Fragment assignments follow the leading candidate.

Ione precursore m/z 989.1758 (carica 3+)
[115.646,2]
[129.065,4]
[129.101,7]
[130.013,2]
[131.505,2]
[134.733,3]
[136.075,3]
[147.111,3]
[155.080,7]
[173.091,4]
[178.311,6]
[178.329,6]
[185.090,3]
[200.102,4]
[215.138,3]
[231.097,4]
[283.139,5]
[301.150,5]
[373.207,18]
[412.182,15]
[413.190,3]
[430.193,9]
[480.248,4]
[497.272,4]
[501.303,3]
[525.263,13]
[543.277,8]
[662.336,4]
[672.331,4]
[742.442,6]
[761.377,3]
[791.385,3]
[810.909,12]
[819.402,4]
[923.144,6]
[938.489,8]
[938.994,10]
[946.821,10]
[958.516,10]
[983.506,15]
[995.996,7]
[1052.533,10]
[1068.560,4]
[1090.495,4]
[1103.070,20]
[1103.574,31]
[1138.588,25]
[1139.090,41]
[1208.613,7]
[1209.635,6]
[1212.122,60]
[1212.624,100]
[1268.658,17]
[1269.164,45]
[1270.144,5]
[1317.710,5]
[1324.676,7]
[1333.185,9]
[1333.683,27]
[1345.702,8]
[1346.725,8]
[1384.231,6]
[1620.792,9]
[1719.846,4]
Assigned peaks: 147.111 [y1], 373.207 [y3], 501.303 [y4], 742.442 [y7], 958.516 [y9], 1208.613 [y11], 1620.792 [y15], 810.909 [y15^2], 1719.846 [y16], 938.489 [y17^2], 995.996 [y18^2], 1052.533 [y19^2], 1103.070 [y20^2], 1138.588 [y21^2], 1212.122 [y22^2], 1268.658 [y23^2], 1333.185 [y24^2], 129.065 [b2], 200.102 [b3], 301.150 [b4], 430.193 [b5], 543.277 [b6], 761.377 [b8], 1345.702 [b13], 129.101 [y1-18], 1103.574 [y10-18], 1324.676 [y24-17^2], 283.139 [b4-18], 412.182 [b5-18], 525.263 [b6-18], 672.331 [b7-18], 1317.710 [a13], 983.506 [p-17^3], 155.080 [int AT-18], 173.091 [int AT], 185.090 [int PS], 215.138 [int TI], 231.097 [int TE], 136.075 [imm(Y)], 938.994 [y17^2 isotope], 1139.090 [y21^2 isotope], 1212.624 [y22^2 isotope], 1269.164 [y23^2 isotope], 1333.683 [y24^2 isotope]
Peptide: GAATEIFATIDRVPSIDSYSEAGLKPEK [high]
Modifications: none
Error: -0.8 ppm
Matched intensity: 87%
Cleavages seen: 18 of 27
Measured neutral mass: 2964.506 Da
Order not shown by the fragments: G1-A2, P14-D17, S18-Y19, S20-E21, A22-L24, P26-E27

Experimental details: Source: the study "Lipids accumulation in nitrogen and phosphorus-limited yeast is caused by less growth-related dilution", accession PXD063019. The study covers Yarrowia lipolytica and Rhodotorula toruloides. Recorded for this sample: strain: IFO0880; material: cells; method: label-free data-dependent acquisition, Orbitrap Fusion Lumos. Cleavage enzyme: trypsin. Spectra were acquired by HCD fragmentation.